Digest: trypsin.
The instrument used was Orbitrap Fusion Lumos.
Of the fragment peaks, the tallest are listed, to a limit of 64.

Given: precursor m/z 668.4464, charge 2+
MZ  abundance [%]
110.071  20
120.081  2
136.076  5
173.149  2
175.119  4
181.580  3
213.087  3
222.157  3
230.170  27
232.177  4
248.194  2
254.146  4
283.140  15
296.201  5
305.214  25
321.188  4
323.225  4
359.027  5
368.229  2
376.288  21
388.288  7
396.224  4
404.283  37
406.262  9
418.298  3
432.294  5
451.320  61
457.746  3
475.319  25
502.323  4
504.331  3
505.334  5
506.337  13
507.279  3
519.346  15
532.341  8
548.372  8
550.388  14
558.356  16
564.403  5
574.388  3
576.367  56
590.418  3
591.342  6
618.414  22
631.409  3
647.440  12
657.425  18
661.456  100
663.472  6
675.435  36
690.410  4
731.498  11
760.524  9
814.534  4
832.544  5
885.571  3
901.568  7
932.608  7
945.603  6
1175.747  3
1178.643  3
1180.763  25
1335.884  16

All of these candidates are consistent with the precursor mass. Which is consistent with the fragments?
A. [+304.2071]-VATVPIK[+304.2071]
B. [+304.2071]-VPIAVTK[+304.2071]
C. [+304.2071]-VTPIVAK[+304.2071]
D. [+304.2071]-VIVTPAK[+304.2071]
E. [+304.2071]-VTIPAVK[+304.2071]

Candidate A, [+304.2071]-VATVPIK[+304.2071]. b and y ion matches: 10 for A, 4 for B, 6 for C, 5 for D and 7 for E.

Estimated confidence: confident
Matched peaks: intact tag 305.214 | a1 376.288 | b1 404.283 | y1 451.320 | b2 475.319 | a3 548.372 | b3-18 558.356 | y2 564.403 | b3 576.367 | a4 647.440 | b4-18 657.425 | y3 661.456 | b4 675.435 | y4 760.524 | b6 885.571 | y6 932.608 | prec 1335.884
Likely also present: [+304.2071]-TIVITSHPGQIVK[+304.2071], 3+, precursor 667.75. Ions: b2 519.346 | y2 550.388 | b3 618.414 | y3 663.472 | b4 731.498 | b5 832.544 | y6 945.603